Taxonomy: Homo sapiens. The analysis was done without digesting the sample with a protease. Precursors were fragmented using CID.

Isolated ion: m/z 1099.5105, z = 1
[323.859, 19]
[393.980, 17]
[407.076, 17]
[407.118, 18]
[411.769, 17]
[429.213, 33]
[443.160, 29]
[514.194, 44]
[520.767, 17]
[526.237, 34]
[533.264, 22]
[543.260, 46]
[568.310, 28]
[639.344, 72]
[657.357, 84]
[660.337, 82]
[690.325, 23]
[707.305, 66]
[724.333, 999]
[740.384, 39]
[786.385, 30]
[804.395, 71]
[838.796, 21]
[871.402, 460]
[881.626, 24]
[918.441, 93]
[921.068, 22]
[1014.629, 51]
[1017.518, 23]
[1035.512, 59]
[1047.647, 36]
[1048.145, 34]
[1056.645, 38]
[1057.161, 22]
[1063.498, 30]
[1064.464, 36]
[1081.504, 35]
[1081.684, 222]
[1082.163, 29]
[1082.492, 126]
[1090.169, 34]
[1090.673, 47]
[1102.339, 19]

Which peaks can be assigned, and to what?
443.160 -> y3, 514.194 -> y4, 724.333 -> y6, 871.402 -> y7, 657.357 -> b6, 804.395 -> b7, 918.441 -> b8, 660.337 -> y6-CH4SO, 707.305 -> y6-NH3, 568.310 -> b5-H2O, 639.344 -> b6-H2O, 786.385 -> b7-H2O, 1035.512 -> p-CH4SO, 1081.504 -> p-H2O, 1082.492 -> p-NH3, 429.213 -> internal-PLAM(ox), 543.260 -> internal-PLAM(ox)N

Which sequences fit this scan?
EVFPLAM(ox)NY
P(correct): 99%

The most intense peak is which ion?
The peak at m/z 724.333 belongs to y6, i.e. the last 6 residues (PLAMNY), charge 1+.